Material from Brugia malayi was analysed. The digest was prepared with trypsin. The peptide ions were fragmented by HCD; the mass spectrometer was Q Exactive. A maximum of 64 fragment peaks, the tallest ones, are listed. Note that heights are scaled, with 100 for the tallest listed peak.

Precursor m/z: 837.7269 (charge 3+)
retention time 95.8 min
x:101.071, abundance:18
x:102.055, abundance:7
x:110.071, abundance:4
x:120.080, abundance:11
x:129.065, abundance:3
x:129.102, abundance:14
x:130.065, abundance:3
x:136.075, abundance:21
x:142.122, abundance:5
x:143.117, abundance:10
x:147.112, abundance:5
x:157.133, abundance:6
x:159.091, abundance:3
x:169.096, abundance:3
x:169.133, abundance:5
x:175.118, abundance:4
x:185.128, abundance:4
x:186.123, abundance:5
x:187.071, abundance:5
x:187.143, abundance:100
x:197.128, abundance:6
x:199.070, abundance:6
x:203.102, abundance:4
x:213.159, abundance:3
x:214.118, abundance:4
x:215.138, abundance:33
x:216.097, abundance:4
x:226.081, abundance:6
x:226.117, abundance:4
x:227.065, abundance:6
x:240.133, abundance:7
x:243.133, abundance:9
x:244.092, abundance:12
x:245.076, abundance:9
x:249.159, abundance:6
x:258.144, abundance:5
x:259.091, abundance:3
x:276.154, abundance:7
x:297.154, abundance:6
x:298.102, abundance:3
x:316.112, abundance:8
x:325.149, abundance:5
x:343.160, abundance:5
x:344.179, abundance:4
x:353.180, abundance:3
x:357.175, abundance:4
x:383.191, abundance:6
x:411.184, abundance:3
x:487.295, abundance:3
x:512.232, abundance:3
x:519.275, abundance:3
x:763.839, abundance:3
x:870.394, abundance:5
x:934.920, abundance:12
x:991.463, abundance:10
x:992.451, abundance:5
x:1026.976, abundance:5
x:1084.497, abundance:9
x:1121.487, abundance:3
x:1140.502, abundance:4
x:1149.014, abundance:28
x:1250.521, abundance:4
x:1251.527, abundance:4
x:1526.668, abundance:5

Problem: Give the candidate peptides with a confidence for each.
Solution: TLEDAIENVYIEETNEEKDEK
Confidence: very high

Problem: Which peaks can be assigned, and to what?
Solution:
102.055,E immonium
129.102,y1-18
136.075,Y immonium
147.112,y1
157.133,internal-AI-28
185.128,internal-AI
186.123,internal-NV-28
187.071,internal-DA
187.143,a2
197.128,b2-18
214.118,internal-NV
215.138,b2
216.097,internal-TN
226.081,internal-EN-18
227.065,internal-ED-18
243.133,internal-LE
244.092,internal-EN
245.076,internal-ED
258.144,y2-18
259.091,internal-EE
276.154,y2
298.102,internal-EDA-18
316.112,internal-EDA
325.149,internal-ENV-18
343.160,internal-ENV
344.179,b3
357.175,internal-IEN
512.232,b5-18
519.275,y4
763.839,y12^2
870.394,y14^2
934.920,y15^2
991.463,y16^2
992.451,y8
1026.976,y17^2
1084.497,y18^2
1121.487,y9
1140.502,y19-17^2
1149.014,y19^2
1250.521,y10
1251.527,y10 M+1
1526.668,y12